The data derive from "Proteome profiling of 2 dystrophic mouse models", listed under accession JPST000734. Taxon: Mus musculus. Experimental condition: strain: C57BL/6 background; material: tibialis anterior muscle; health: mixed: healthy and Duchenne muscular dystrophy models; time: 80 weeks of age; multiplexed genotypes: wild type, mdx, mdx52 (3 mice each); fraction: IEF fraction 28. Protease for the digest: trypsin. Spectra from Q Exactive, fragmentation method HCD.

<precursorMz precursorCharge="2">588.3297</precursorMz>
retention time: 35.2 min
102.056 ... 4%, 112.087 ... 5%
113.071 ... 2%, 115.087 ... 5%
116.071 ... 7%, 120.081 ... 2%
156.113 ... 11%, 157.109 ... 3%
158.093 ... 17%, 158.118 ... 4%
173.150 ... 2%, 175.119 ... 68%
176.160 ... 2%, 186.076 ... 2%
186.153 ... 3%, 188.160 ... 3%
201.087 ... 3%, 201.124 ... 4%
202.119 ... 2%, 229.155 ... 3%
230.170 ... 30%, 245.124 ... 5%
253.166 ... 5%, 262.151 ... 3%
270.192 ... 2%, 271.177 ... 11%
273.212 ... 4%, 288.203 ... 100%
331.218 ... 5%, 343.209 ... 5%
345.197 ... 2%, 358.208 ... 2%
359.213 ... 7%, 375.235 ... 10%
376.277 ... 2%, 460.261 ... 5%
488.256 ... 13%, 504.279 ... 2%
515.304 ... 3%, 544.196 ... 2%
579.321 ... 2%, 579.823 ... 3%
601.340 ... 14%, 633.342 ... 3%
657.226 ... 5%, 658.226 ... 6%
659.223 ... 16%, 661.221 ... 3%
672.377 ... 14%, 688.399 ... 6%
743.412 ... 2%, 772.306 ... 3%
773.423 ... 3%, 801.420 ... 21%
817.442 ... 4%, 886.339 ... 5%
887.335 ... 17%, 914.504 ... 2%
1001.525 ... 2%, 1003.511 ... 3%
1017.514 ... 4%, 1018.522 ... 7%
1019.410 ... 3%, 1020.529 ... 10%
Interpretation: (tmt)-EELAELSR (99%)
Modified residues: a TMT 6/10/11-plex tag on the N-terminus
Molecular formula: C47[13C]4H87N12[15N]O18
Calculated monoisotopic mass: 1174.6397 Da
Matched intensity: 47%
Species: Mus musculus
Order taken from the database: none
Assignments:
| m/z | ion |
|---|---|
| 102.06 | imm E |
| 112.09 | imm R-NH3 |
| 157.11 | y1-H2O |
| 158.09 | y1-NH3 |
| 175.12 | y1 |
| 230.17 | tag ion |
| 245.12 | y2-NH3 |
| 262.15 | y2 |
| 331.22 | a1 |
| 358.21 | y3-NH3 |
| 359.21 | b1 |
| 375.24 | y3 |
| 460.26 | a2 |
| 488.26 | b2 |
| 504.28 | y4 |
| 579.32 | precursor-H2O(2+) |
| 579.82 | precursor-H2O(2+) isotope |
| 601.34 | b3 |
| 672.38 | b4 |
| 688.40 | y6 |
| 773.42 | a5 |
| 801.42 | b5 |
| 817.44 | y7 |
| 914.50 | b6 |